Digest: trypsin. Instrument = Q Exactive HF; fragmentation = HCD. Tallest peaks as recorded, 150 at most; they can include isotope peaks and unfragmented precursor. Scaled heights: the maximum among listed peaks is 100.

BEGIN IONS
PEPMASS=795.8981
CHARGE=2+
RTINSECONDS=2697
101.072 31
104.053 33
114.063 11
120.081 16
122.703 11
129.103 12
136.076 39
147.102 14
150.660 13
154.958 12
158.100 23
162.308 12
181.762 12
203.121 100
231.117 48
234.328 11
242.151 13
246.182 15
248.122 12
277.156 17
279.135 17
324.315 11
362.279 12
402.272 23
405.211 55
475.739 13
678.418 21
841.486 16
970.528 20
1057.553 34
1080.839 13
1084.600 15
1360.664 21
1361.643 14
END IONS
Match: MVATMSEYYIGVVK
How sure: 0.99
Not ruled out: n/a
Chemical formula: C72H115N15O21S2; Error: -1.1 ppm; Matched intensity: 51%; Bonds covered: 7 of 13; Order not shown by the fragments: M1-V2, A3-M5, Y9-I10, G11-V12, V13-K14
Peaks accounted for: 104.053 -> imm(M), 129.103 -> y1-H2O, 136.076 -> imm(Y), 203.121 -> a2, 231.117 -> b2, 246.182 -> y2, 277.156 -> int. YI, 402.272 -> y4, 678.418 -> y6, 841.486 -> y7, 970.528 -> y8, 1057.553 -> y9